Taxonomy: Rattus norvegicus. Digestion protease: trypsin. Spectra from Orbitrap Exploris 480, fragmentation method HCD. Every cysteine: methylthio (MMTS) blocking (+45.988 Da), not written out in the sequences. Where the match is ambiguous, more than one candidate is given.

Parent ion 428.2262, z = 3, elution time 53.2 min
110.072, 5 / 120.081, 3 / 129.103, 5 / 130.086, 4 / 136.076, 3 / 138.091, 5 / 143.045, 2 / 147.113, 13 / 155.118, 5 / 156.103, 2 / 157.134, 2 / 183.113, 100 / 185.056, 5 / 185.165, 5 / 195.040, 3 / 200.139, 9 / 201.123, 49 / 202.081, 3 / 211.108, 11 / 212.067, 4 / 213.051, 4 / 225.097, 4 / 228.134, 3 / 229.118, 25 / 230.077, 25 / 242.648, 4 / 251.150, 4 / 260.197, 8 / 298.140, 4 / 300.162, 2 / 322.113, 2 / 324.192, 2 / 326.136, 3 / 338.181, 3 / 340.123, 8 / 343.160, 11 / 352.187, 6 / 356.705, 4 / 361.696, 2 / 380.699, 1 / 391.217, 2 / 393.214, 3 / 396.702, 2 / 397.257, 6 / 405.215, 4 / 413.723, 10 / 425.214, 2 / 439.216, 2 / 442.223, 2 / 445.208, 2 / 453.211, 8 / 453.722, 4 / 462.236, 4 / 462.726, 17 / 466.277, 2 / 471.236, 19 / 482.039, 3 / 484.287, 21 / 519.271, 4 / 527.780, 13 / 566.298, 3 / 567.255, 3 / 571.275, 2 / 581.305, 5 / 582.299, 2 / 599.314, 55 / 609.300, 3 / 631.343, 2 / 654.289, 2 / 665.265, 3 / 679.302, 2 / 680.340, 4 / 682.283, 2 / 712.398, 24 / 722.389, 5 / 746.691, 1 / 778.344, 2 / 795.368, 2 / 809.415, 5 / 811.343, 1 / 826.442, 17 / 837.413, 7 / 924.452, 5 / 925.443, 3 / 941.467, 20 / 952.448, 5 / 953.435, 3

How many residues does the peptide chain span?
Residues: 11.

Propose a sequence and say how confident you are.
EVLDNLDSHLK
Reliability: secure

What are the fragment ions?
* 110.07 = imm(H)
* 129.10 = y1-18
* 130.09 = y1-17
* 147.11 = y1
* 200.14 = int. NL-28
* 201.12 = a2
* 202.08 = int. DN-28
* 211.11 = b2-18
* 225.10 = int. SH
* 228.13 = int. NL
* 229.12 = b2
* 230.08 = int. DN
* 242.65 = y4^2
* 251.15 = int. HL
* 260.20 = y2
* 300.16 = y5^2
* 322.11 = int. DSH-18
* 324.19 = b3-18
* 338.18 = int. SHL
* 340.12 = int. DSH
* 343.16 = int. LDN
* 352.19 = y9^3
* 356.71 = y6^2
* 397.26 = y3
* 405.22 = y7-17^2
* 413.72 = y7^2
* 439.22 = b4-18
* 453.21 = int. LDSH
* 462.24 = y8-18^2
* 462.73 = y8-17^2
* 466.28 = y4-18
* 471.24 = y8^2
* 484.29 = y4
* 519.27 = y9-17^2
* 527.78 = y9^2
* 571.28 = b5
* 581.31 = y5-18
* 599.31 = y5
* 712.40 = y6
* 809.42 = y7-17
* 826.44 = y7
* 941.47 = y8